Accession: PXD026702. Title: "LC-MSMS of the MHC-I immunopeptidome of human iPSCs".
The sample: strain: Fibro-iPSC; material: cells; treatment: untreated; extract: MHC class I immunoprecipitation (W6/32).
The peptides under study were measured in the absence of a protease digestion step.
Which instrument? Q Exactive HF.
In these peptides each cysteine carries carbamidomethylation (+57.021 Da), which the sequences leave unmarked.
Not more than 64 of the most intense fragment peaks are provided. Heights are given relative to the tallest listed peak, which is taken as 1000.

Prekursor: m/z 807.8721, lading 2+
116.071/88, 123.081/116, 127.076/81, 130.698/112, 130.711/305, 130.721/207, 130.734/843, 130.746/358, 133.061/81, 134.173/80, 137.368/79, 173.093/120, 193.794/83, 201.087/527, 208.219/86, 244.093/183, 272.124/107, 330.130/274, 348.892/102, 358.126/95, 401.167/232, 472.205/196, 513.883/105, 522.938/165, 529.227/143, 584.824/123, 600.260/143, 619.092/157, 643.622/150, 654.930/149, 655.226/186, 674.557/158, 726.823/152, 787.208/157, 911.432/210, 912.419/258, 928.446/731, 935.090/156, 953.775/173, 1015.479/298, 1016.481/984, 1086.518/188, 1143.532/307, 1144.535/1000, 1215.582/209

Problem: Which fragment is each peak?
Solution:
- 133.061: y(1)
- 173.093: a(2)
- 201.087: b(2)
- 244.093: y(2)-H2O
- 272.124: int EAA
- 330.130: b(3)
- 401.167: b(4)
- 472.205: b(5)
- 529.227: b(6)
- 600.260: b(7)
- 911.432: y(9)-NH3
- 928.446: y(9)
- 1015.479: y(10)
- 1086.518: y(11)
- 1143.532: y(12)

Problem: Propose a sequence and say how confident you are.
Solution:
#1 AEEAAGASPAKANGQEN - high

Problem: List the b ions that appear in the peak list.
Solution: b2, b3, b4, b5, b6 and b7.

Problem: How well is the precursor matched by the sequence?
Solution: Taking 807.8713 as the calculated m/z, the error equals +0.9 ppm.